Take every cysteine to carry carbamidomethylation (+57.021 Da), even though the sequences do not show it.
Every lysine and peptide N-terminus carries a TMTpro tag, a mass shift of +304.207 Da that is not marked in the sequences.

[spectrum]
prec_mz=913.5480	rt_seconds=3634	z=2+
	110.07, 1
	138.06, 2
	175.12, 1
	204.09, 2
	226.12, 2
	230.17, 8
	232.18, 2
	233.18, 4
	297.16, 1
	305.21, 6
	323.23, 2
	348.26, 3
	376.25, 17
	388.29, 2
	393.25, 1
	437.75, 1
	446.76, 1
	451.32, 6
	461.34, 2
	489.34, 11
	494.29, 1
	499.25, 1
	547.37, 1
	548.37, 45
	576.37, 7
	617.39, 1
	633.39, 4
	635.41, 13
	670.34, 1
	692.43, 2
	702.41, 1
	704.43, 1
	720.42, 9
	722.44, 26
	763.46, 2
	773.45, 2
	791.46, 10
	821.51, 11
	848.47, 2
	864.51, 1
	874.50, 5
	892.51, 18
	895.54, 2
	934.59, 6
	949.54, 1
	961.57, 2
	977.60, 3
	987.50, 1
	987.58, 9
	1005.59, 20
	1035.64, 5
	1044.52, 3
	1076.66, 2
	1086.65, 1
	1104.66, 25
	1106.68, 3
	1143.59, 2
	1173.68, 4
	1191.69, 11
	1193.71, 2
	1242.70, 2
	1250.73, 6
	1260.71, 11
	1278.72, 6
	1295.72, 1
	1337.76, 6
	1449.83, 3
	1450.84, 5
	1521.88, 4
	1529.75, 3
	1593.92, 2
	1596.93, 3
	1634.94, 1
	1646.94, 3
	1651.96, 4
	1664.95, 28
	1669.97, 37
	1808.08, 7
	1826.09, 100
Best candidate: ALSGSATLVSSPK (high)
Formula: C68[13C]14H142N16[15N]4O25; Precursor mass error: +0.5 ppm; Share of listed intensity explained: 74%; Observed mass: 1825.081 Da; Order not fixed by the main ion series: none
Assigned peaks: y1 451.32, y2 548.37, y3 635.41, y4 722.44, y5 821.51, y6 934.59, y7 1035.64, y8 1106.68, y9 1193.71, y10 1250.73, y11 1337.76, y12 1450.84, b1 376.25, b2 489.34, b3 576.37, b4 633.39, b5 720.42, b6 791.46, b7 892.51, b8 1005.59, b9 1104.66, b10 1191.69, b11 1278.72, y3-H2O 617.39, y4-H2O 704.43, b5-H2O 702.41, b6-H2O 773.45, b7-H2O 874.50, b8-H2O 987.58, b9-H2O 1086.65, b10-H2O 1173.68, b11-H2O 1260.71, a1 348.26, a2 461.34, a5 692.43, a6 763.46, a7 864.51, a8 977.60, a9 1076.66, precursor 1826.09, cleaved tag 305.21

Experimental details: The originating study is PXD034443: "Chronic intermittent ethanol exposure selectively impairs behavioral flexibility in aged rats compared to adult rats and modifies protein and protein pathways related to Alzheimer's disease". organism=Rattus norvegicus. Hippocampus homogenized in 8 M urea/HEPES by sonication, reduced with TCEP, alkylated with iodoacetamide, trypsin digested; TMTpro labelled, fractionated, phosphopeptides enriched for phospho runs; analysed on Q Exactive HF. Digestion: trypsin. For these measurements the instrument was Q Exactive HF.